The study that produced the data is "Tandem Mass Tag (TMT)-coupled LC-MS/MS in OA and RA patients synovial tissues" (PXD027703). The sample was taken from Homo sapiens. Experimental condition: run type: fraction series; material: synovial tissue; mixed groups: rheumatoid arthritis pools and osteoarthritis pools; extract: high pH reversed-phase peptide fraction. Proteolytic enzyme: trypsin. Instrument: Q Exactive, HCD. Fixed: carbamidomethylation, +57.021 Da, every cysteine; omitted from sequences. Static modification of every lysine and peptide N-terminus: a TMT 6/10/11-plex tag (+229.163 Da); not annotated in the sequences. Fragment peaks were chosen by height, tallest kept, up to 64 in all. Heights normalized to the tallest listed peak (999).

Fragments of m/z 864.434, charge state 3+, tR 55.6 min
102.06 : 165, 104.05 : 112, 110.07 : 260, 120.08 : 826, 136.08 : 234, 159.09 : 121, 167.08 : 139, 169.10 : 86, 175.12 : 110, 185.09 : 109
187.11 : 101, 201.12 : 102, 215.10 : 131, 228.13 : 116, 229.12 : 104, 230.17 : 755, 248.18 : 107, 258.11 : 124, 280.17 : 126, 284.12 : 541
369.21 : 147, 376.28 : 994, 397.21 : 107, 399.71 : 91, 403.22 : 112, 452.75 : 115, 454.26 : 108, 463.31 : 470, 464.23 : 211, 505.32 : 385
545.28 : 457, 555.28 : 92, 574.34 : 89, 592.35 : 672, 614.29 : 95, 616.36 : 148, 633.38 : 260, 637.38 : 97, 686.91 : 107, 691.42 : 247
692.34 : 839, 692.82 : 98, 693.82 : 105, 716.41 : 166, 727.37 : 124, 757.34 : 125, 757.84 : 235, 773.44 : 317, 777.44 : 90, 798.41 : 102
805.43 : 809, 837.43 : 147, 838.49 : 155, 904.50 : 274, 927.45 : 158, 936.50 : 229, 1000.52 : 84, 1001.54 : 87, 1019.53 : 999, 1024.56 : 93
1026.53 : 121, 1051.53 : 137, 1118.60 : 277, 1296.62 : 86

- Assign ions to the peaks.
  1019.53 is b7, 376.28 is y1, 692.34 is b4, 120.08 is imm. F, 805.43 is b5, 230.17 is cleaved tag, 545.28 is b3, 505.32 is y2, 773.44 is y5-CH4SO, 1118.60 is b8, 904.50 is b6, 633.38 is y3, 136.08 is imm. Y, 936.50 is y6-CH4SO, 716.41 is y4-CH4SO, 102.06 is imm. E, 616.36 is y3-NH3, 837.43 is y5, 1051.53 is y7-CH4SO, 215.10 is int. VD, 258.11 is int. QE, 228.13 is int. IN, 104.05 is imm. M, 187.11 is int. VD-CO, 777.44 is a5, 1296.62 is y9-CH4SO

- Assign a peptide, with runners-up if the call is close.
  AEDFIVDVINMDYGM(+15.99)QEK
Estimated probability: 0.99
Could also be: none

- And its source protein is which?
  Deoxynucleoside triphosphate triphosphohydrolase SAMHD1 (SAMHD1, Q9Y3Z3), residues 495 to 512.

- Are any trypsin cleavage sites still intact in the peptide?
  Zero.

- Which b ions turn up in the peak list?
  b3, b4, b5, b6, b7 and b8.